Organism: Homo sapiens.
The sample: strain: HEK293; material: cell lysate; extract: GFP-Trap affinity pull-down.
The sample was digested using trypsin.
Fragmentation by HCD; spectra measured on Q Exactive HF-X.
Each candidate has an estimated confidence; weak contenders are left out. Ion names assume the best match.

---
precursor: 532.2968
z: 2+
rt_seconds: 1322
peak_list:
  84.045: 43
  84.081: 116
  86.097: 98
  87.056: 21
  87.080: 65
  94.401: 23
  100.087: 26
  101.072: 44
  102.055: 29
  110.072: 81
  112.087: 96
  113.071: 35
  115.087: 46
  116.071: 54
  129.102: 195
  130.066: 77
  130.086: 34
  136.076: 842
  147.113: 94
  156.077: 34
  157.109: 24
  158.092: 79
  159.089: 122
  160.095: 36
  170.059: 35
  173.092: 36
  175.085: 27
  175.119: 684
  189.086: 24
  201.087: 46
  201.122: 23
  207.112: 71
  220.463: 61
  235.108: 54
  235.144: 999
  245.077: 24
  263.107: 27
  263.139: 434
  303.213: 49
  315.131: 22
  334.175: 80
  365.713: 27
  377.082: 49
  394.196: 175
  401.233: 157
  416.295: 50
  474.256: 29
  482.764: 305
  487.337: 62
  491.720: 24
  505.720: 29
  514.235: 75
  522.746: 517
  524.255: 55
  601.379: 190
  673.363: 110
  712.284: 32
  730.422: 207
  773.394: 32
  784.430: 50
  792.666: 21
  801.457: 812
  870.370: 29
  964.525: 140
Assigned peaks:
147.113 y1 +K
303.213 y2 +R
416.295 y3 +I
487.337 y4 +A
601.379 y5 +N
730.422 y6 +E
365.713 y6++
801.457 y7 +A
401.233 y7++
964.525 y8 +Y
482.764 y8++
263.139 b2 +VY
334.175 b3 +A
129.102 y1-H2O
130.086 y1-NH3
784.430 y7-NH3
474.256 y8-NH3++
235.144 a2
173.092 internal AE-CO
201.087 internal AE
207.112 internal YA-CO
235.108 internal YA
315.131 internal AEN
84.045 imm E-H2O
84.081 imm K-NH3
86.097 imm L/I
87.056 imm N
102.055 imm E
112.087 imm R-NH3
136.076 imm Y
Interpretation: VYAENAIRK
Probability: 0.99
Modified residues: none
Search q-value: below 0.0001
Protein match: Charged multivesicular body protein 1a (CHMP1A, Q9HD42)
Protein positions: 47-55
Neutral mass: 1062.579 Da
Residues the ladder does not order: none